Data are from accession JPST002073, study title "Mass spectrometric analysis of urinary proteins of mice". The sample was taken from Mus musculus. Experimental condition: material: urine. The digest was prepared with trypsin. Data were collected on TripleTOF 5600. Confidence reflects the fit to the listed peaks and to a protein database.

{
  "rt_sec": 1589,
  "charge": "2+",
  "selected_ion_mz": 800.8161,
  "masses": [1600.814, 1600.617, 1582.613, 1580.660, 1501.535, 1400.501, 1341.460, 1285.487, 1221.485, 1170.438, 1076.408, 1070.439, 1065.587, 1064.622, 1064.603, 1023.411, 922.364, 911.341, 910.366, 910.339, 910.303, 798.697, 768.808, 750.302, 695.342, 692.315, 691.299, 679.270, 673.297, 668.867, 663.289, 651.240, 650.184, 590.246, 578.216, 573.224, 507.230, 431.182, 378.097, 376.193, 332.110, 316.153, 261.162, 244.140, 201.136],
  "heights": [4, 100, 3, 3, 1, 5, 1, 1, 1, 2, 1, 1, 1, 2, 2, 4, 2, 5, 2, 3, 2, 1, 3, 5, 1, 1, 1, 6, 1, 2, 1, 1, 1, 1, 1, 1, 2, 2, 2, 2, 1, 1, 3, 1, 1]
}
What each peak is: b3 = 316.153, internal-TDD = 332.110, internal-DDM[Oxidation] = 378.097, b4 = 431.182, y5 = 507.230, b5 = 578.216, b6-H2O = 673.297, y7 = 679.270, b6 = 691.299, y8 = 750.302, y9 = 910.339, b8 = 922.364, y10 = 1023.411, b10-H2O = 1076.408, y11 = 1170.438, y12-CH4SO = 1221.485, y12 = 1285.487, y13 = 1400.501, y14 = 1501.535
Ranked matches:
1) VTDDM[Oxidation]LC[Carbamidomethyl]AGDMDGGK (0.99)
Elemental formula: C61H101N17O27S3 | Calculated mass: 1599.6215 Da | Bond coverage: 9 of 14 | Precursor neutral mass: 1599.618 Da | Order not shown by the fragments: G9-D10, M11-K15